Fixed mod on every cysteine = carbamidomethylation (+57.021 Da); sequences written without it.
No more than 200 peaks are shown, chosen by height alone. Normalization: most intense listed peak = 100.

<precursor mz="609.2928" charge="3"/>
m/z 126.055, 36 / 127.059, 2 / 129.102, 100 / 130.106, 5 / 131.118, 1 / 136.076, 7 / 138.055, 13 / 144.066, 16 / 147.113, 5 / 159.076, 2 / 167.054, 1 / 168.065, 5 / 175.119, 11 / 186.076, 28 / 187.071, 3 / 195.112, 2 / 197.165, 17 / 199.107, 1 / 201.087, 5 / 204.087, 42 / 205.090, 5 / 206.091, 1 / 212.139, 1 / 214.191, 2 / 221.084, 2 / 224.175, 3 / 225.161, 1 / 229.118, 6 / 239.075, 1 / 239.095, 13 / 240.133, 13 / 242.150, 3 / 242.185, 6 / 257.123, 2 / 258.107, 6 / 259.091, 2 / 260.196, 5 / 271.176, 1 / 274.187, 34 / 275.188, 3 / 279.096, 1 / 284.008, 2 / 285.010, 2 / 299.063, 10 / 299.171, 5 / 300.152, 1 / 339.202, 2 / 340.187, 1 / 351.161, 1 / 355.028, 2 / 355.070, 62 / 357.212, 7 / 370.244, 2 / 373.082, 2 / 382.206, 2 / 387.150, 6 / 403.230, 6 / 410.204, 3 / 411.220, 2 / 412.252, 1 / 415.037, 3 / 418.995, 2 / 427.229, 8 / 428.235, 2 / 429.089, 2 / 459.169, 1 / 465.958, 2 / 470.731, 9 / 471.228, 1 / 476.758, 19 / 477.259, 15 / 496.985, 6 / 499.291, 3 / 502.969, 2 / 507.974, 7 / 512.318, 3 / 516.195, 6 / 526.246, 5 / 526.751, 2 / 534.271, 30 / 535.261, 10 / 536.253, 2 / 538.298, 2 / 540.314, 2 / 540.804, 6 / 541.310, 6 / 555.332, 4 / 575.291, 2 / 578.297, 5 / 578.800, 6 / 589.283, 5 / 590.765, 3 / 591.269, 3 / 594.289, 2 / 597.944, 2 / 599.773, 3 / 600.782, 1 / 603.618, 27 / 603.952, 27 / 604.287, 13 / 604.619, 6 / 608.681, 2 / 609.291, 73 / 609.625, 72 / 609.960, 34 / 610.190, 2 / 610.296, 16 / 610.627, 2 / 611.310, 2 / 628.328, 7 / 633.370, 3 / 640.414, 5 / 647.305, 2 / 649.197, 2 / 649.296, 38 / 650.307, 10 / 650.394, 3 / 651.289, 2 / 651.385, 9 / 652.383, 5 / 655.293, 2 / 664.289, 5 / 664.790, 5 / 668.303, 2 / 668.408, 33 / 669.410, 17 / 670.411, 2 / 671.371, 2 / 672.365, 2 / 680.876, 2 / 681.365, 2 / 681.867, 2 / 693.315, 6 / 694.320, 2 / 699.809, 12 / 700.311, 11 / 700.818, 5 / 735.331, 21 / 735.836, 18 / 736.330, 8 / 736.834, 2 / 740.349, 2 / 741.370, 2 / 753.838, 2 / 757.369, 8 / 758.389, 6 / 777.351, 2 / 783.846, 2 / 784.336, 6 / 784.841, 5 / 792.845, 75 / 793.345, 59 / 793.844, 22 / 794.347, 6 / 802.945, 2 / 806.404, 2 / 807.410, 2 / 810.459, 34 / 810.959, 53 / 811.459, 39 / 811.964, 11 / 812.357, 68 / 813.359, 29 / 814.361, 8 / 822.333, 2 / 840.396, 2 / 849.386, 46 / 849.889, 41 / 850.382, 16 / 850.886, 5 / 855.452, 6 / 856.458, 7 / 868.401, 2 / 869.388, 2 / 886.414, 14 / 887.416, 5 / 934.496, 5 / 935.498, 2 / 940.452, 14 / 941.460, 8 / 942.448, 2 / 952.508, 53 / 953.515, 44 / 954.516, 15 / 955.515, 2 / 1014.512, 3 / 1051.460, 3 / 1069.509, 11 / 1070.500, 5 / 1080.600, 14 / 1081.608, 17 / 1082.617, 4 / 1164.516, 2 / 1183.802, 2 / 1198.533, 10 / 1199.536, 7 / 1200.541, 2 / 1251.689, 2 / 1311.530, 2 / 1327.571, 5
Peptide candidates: {"KIDAAEEEKYDMEVR": 0.99}
Modified residues: none
Elemental formula: C77H124N20O29S
Precursor error: +0.1 ppm
Explained intensity: 50%
Cleavages seen: 14 of 14
Source protein: Troponin I, fast skeletal muscle (TNNI2, P48788)
Location: 71-85
Taxon: Homo sapiens
Order taken from the database: none
Annotated peaks: 792.845 (y13^2+), 609.291 (prec^3+), 609.625 (prec^3+ M+1), 812.357 (y6), 793.345 (y13^2+ M+1), 849.386 (y14^2+), 849.889 (y14^2+ M+1), 649.296 (y5), 274.187 (y2), 609.960 (prec^3+ M+2), 534.271 (y4), 813.359 (y6 M+1), 603.618 (prec-NH3^3+), 603.952 (prec-NH3^3+ M+1), 793.844 (y13^2+ M+2), 735.331 (y12^2+), 735.836 (y12^2+ M+1), 610.296 (prec^3+ M+3), 940.452 (y7), 886.414 (b8), 604.287 (prec-NH3^3+ M+2), 699.809 (y11^2+), 1069.509 (y8), 175.119 (y1), 700.311 (y11^2+ M+1), 1198.533 (y9), 470.731 (y7^2+), 814.361 (y6 M+2), 757.369 (b7), 941.460 (y7 M+1), 1199.536 (y9 M+1), 357.212 (b3), 136.076 (immonium Y), 628.328 (b6), 242.185 (b2), 794.347 (y13^2+ M+3), 387.150 (int DAAE), 403.230 (y3), 604.619 (prec-NH3^3+ M+3), 229.118 (int ID), 258.107 (int DAA), 784.336 (y13-NH3^2+), 664.289 (y10^2+), 664.790 (y10^2+ M+1), 201.087 (int AE), 784.841 (y13-NH3^2+ M+1), 887.416 (b8 M+1), 1327.571 (y10), 526.246 (y8-H2O^2+), 589.283 (b10^2+), 700.818 (y11^2+ M+2), 591.269 (y9-NH3^2+), 599.773 (y9^2+), 187.071 (int DA), 275.188 (y2 M+1), 590.765 (y9-H2O^2+), 1014.512 (b9), 224.175 (b2-H2O), 499.291 (b5), 655.293 (y10-H2O^2+), 214.191 (a2), 611.310 (b6-NH3), 783.846 (y13-H2O^2+), 1200.541 (y9 M+2), 526.751 (y8-H2O^2+ M+1), 869.388 (b8-NH3), 868.401 (b8-H2O), 259.091 (int EE), 740.349 (b7-NH3), 411.220 (b4-NH3), 159.076 (int DA-CO), 339.202 (b3-H2O), 459.169 (int AEEE), 471.228 (y7^2+ M+1), 279.096 (int YD), 340.187 (b3-NH3), 225.161 (b2-NH3)

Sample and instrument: Sample source (organism): Homo sapiens. Note that fragmentation was by HCD.